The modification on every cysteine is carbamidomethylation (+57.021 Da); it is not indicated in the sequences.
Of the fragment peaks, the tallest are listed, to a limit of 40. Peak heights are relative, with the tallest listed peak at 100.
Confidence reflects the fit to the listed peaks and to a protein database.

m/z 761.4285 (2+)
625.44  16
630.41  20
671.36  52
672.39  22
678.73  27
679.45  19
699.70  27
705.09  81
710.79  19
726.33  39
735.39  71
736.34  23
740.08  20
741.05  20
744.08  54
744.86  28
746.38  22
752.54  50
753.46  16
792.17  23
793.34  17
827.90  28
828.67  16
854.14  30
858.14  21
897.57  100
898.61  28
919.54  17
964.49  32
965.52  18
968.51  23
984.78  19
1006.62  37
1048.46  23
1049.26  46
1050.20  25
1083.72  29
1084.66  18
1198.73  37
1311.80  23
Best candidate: LPLDDAPAVLGEIAK [confident]
Modifications: none
Molecular formula: C69H116N16O22
Explained intensity: 34%
Cleavages seen: 7 of 14
Observed mass: 1520.842 Da
Order not fixed by the main ion series: P7-V9, L10-K15
Identified fragments: b6 at 625.44 | y6 at 630.41 | y14++ at 705.09 | precursor-H2O++ at 752.54 | y9 at 897.57 | y9 M+1 at 898.61 | y10 at 968.51 | y11 at 1083.72 | y11 M+1 at 1084.66 | y12 at 1198.73 | y13 at 1311.80

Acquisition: Taxonomy: Eubacterium limosum. Sample conditions: strain: ATCC 8486; material: cells; medium: defined medium with 50 mM proline betaine; treatment: growth substrate proline betaine. Proteins were subjected to digestion with trypsin. MS/MS acquired on Orbitrap Fusion. Fragment masses are of low resolution, good to about 0.5 m/z.